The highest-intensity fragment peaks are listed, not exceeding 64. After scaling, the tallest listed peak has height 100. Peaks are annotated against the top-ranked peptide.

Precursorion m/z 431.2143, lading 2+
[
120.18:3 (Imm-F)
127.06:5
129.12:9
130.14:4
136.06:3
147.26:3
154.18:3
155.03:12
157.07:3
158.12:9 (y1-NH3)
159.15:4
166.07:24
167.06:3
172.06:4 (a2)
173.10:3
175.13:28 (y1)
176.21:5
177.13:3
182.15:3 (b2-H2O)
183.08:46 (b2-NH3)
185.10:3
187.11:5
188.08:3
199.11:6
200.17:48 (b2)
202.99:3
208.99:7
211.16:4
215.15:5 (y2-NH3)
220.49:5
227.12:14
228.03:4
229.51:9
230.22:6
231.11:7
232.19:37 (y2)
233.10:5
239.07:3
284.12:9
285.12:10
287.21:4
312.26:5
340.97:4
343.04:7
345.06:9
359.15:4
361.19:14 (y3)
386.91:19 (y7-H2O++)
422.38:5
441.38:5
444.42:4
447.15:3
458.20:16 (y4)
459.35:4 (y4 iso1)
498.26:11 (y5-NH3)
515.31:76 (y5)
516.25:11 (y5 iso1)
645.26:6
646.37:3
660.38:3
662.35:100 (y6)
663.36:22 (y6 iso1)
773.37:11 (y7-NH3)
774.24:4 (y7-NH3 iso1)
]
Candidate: AQFGPEGR - 99%
PTMs: none; Formula: C37H56N12O12; Theoretical neutral mass: 860.4141 Da; Intensity explained: 66%; Bond coverage: 6 of 7; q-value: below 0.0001; Species: Mycolicibacterium smegmatis; Order not shown by the fragments: A1-Q2

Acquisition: The biological material was derived from Mycolicibacterium smegmatis. Sample conditions: material: whole cells; medium: Middlebrook 7H9; time: mid-exponential phase (OD600 0.8); genotype: wild type. The digestion used trypsin. Acquisition was done on Orbitrap Fusion. The fragment scans are low resolution (about ±0.5 m/z).